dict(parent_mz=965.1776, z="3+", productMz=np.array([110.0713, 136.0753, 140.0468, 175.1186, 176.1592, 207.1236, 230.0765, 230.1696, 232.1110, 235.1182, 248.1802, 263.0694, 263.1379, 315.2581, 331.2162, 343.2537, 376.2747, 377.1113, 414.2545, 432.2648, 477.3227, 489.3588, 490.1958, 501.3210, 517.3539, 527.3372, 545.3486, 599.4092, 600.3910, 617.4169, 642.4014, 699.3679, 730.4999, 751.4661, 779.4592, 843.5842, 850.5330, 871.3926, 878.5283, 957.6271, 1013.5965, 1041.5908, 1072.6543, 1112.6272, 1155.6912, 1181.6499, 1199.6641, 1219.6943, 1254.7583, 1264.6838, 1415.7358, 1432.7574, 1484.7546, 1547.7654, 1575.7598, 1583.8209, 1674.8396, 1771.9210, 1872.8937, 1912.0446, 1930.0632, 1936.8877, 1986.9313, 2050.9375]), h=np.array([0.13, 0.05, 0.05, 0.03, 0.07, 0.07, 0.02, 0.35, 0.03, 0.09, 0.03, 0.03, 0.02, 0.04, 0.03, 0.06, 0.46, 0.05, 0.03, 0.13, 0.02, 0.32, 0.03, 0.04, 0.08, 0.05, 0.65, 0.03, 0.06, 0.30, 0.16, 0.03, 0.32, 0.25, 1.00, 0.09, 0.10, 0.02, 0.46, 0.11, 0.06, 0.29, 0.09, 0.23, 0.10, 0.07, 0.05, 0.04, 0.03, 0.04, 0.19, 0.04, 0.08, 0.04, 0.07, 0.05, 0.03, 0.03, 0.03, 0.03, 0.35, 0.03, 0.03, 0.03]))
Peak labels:
376.27 → y1+ +K(tmt)
489.36 → y2+ +L
617.42 → y3+ +Q
730.50 → y4+ +L
843.58 → y5+ +L
957.63 → y6+ +N
1072.65 → y7+ +D
1219.69 → y8+ +M(ox)
331.22 → b1+ +(tmt)-T
432.26 → b2+ +T
545.35 → b3+ +I
642.40 → b4+ +P
779.46 → b5+ +H
878.53 → b6+ +V
1041.59 → b7+ +Y
1112.63 → b8+ +A
1199.66 → b9+ +S
1415.74 → b11+ +TD
1575.76 → b12+ +C(cam)
1674.84 → b13+ +V
1936.89 → b15+ +M(ox)D
2050.94 → b16+ +N
599.41 → y3-H2O+
600.39 → y3-NH3+
1155.69 → y8-CH4SO+
1254.76 → y9-CH4SO+
414.25 → b2-H2O+
527.34 → b3-H2O+
1181.65 → b9-H2O+
699.37 → b11-H2O++
1872.89 → b15-CH4SO+
1986.93 → b16-CH4SO+
517.35 → a3+
751.47 → a5+
850.53 → a6+
1013.60 → a7+
1547.77 → a12+
207.12 → PH-CO internal
230.08 → DN internal
235.12 → PH internal
263.07 → M(ox)D internal
263.14 → VY internal
377.11 → TDC(cam) internal
490.20 → M(ox)DNL internal
110.07 → imm. H
136.08 → imm. Y
230.17 → intact tag
Proposed sequence: (tmt)-TTIPHVYASTDC(cam)VM(ox)DNLLQLK(tmt)
Chance of being right: 0.99
PTMs: a TMT 6/10/11-plex tag on the N-terminus, carbamidomethylation on C12, oxidation on M14 and a TMT 6/10/11-plex tag on K21
Precursor mass error: -0.7 ppm
Bonds covered: 19 of 20
Protein's organism: Nematostella vectensis

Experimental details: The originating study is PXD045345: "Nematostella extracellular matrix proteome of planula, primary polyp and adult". Sample source (organism): Nematostella vectensis. The sample: material: decellularized mesoglea (extracellular matrix). Digestion enzyme: trypsin. The data come from Q Exactive.